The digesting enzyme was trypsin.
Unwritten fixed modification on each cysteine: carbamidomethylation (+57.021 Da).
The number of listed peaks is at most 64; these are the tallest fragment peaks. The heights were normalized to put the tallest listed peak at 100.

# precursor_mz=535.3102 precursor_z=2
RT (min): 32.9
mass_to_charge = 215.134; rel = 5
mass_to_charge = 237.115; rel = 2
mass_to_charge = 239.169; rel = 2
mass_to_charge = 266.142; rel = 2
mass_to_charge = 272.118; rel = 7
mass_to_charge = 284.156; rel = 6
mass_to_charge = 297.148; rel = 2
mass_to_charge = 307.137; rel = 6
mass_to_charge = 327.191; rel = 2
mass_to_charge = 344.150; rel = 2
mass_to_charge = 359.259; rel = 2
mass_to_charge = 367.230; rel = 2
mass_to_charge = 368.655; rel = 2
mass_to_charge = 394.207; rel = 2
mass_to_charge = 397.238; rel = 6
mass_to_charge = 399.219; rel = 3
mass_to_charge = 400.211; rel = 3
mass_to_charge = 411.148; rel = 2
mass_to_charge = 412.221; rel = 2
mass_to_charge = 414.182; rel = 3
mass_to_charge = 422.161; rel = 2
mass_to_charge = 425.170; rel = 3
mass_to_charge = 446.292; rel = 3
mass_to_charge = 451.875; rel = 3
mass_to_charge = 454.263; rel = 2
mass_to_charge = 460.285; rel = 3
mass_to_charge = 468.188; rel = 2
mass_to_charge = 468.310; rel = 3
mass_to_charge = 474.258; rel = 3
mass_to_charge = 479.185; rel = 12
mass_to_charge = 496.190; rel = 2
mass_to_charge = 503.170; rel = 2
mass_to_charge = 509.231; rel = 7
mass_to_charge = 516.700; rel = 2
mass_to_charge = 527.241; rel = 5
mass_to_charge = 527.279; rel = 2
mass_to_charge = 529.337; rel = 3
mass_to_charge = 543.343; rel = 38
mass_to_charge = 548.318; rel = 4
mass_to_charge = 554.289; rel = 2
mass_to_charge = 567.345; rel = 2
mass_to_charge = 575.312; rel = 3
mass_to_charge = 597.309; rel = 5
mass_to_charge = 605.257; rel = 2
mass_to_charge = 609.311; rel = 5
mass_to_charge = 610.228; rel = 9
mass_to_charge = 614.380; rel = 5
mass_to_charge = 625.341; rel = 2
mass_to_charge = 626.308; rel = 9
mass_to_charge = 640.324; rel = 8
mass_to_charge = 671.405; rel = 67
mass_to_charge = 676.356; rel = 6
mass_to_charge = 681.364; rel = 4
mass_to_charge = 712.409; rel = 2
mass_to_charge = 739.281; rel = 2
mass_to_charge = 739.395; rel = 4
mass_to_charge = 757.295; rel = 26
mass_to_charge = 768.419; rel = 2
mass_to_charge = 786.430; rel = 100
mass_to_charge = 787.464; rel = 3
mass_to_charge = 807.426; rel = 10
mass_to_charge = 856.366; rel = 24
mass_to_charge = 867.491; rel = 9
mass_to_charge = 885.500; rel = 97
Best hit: AIVDGAPSVIK, almost certain, 99%
Modifications: none
Chemical formula: C48H84N12O15
Theoretical neutral mass: 1068.6179 Da
Matched intensity: 59%
Bonds covered: 7 of 10
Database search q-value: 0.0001
Order not fixed by the main ion series: A1-I2, V9-K11
Peaks accounted for: 359.259 y3+; 446.292 y4+; 543.343 y5+; 614.380 y6+; 671.405 y7+; 786.430 y8+; 885.500 y9+; 399.219 b4+; 527.279 b6+; 768.419 y8-H2O+; 867.491 y9-H2O+; 284.156 int. PSV; 397.238 int. PSVI